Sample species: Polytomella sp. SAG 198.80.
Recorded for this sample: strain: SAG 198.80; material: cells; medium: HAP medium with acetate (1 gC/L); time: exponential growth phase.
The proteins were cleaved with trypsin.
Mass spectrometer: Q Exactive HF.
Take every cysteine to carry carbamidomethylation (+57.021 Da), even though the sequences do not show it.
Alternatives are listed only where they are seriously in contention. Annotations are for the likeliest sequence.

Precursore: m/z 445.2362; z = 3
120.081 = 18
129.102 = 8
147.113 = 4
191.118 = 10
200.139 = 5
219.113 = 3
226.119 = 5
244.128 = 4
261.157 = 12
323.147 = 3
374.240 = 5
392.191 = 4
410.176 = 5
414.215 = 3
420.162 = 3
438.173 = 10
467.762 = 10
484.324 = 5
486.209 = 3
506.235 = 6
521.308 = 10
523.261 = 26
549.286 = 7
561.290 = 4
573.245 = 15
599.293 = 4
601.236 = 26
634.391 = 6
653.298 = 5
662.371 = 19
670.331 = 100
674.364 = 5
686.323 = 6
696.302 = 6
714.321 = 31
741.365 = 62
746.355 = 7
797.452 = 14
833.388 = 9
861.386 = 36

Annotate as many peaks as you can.
120.081 is imm. F | 797.452 is y(6) | 261.157 is y(2) | 467.762 is y(7)++ | 521.308 is y(4) | 129.102 is y(1)-H2O | 634.391 is y(5) | 374.240 is y(3) | 244.128 is a(3) | 147.113 is y(1)

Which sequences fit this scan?
VDGQHYLFLNK, very high, 99%
Further peaks fit a co-eluting peptide: FAFNYAR [z=2] - 219.113 is b(2) | 523.261 is y(4) | 670.331 is y(5) | 714.321 is b(6) | 741.365 is y(6)